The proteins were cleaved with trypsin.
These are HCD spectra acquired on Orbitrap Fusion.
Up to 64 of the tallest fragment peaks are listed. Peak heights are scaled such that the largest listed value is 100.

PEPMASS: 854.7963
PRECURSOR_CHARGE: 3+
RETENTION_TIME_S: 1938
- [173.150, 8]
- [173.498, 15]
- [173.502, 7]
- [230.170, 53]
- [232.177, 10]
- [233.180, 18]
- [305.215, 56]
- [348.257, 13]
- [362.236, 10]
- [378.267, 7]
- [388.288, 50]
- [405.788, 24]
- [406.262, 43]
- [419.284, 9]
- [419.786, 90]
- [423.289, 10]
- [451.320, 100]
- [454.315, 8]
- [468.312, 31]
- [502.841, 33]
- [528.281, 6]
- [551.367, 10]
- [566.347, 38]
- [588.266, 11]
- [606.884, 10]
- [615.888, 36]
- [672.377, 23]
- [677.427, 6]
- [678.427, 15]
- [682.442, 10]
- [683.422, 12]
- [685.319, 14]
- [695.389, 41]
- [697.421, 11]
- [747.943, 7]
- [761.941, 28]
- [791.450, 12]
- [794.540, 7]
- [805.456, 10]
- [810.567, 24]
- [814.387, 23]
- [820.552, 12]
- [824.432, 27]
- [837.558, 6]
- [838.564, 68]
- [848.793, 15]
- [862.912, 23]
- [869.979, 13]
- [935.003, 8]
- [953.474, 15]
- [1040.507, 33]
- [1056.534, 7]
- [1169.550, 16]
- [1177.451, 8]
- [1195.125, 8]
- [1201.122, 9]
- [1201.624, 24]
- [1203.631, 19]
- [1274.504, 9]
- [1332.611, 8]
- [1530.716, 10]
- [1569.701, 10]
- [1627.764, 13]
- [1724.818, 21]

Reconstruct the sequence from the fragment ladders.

Precursor m/z = 854.7963, charge = 3+, neutral mass = 2561.367 Da.

y ladder from the C-terminus, baseline water + proton = 19.018:
y1 451.320: +432.302 = K(+304.21)
y2 566.347: +115.027 = D
y3 695.389: +129.042 = E
y4 824.432: +129.043 = E
y5 953.474: +129.042 = E
y6 1040.507: +87.033 = S
y7 1169.550: +129.043 = E
y8 1332.611: +163.061 = Y
y10 1530.716: +198.105 = a gap that may be P + T (this step gives no order)
y11 1627.764: +97.048 = P
y12 1724.818: +97.054 = P
Last y ion to MH+: 837.56 = a gap that may be K(+304.21) + T, after taking off the terminal +304.21 (this step gives no order)

We read the b series from the N-terminus, starting from a proton (1.007):
b1 406.262: +405.255 = T with the terminal +304.21
b2 838.564: +432.302 = K(+304.21)

The steps fix (tmtpro)-TK(tmtpro)PP<198.105>YESEEEDK(tmtpro), where a mass stands for residues that they leave open.

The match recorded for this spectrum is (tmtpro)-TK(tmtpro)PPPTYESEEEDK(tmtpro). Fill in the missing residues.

PT accounts for the 198.105 gap (calc. 198.100).
The whole peptide comes to 2561.368 Da, against 2561.367 measured.

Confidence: secure, 99%
Fragment annotation:
451.320,y1
566.347,y2
695.389,y3
824.432,y4
953.474,y5
1040.507,y6
1169.550,y7
1332.611,y8
1530.716,y10
1627.764,y11
814.387,y11++
1724.818,y12
862.912,y12++
406.262,b1
838.564,b2
419.786,b2++
468.312,b3++
615.888,b6++
697.421,b7++
761.941,b8++
805.456,b9++
869.979,b10++
1056.534,b13++
820.552,b2-H2O
606.884,b6-H2O++
378.267,a1
810.567,a2
848.793,precursor-H2O+++
588.266,int PPTYE
685.319,int PPPTYE
305.215,tag ion